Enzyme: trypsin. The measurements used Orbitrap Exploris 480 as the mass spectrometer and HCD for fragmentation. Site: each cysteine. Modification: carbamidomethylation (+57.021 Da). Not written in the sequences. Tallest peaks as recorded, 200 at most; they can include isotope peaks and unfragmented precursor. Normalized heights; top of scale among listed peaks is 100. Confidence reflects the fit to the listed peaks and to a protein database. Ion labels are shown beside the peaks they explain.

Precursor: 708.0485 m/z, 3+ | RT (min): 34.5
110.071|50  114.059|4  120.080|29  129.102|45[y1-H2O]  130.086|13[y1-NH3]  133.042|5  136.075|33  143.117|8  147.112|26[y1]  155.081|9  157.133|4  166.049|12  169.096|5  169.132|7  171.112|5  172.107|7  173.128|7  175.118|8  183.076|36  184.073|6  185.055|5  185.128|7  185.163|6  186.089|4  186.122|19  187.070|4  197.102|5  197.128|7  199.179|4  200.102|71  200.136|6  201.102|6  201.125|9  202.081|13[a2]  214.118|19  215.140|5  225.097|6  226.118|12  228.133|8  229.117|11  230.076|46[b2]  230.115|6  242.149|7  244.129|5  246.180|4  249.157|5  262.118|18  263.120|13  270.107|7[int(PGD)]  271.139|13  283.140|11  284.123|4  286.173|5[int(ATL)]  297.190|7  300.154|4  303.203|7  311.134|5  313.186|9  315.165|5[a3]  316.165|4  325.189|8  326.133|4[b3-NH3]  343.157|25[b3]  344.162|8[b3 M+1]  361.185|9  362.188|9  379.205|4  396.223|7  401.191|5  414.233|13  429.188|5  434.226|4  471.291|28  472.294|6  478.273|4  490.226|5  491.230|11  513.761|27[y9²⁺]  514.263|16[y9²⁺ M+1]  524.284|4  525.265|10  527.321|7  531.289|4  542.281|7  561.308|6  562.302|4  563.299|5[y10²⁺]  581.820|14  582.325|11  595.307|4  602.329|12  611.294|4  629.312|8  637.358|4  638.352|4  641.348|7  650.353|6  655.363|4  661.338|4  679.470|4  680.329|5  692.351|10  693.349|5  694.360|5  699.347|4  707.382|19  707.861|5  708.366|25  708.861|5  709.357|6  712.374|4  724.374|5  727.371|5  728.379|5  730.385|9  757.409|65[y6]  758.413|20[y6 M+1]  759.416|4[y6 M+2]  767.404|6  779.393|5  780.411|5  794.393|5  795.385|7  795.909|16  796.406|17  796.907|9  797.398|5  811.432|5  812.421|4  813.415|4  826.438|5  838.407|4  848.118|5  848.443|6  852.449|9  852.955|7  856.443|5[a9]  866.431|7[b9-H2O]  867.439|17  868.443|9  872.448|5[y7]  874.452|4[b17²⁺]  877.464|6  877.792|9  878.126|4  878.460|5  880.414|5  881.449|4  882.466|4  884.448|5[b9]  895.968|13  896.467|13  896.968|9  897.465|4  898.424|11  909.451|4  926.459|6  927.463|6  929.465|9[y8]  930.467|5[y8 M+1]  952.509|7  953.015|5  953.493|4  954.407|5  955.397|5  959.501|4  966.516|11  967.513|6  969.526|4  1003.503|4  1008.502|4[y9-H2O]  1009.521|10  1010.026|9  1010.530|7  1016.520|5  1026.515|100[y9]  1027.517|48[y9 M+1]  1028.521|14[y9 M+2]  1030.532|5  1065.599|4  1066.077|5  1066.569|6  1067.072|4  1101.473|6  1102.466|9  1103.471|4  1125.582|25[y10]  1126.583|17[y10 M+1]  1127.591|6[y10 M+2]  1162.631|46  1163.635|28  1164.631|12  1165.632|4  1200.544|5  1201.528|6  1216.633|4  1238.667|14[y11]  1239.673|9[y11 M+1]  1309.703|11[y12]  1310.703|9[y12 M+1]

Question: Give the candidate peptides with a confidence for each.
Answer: NDLQGATLAIVPGDPERVEK 90%

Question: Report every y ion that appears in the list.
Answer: y1, y6, y7, y8, y9, y10, y11 and y12.

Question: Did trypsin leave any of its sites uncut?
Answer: Cleavage was missed after R17, for a total of 1.

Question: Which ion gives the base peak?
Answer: You are looking at y9 at m/z 1026.515, which corresponds to the last 9 residues (PGDPERVEK), charge 1+.

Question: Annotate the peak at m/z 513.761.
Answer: The peak at m/z 513.761 is y9²⁺: the last 9 residues (PGDPERVEK), charge 2+.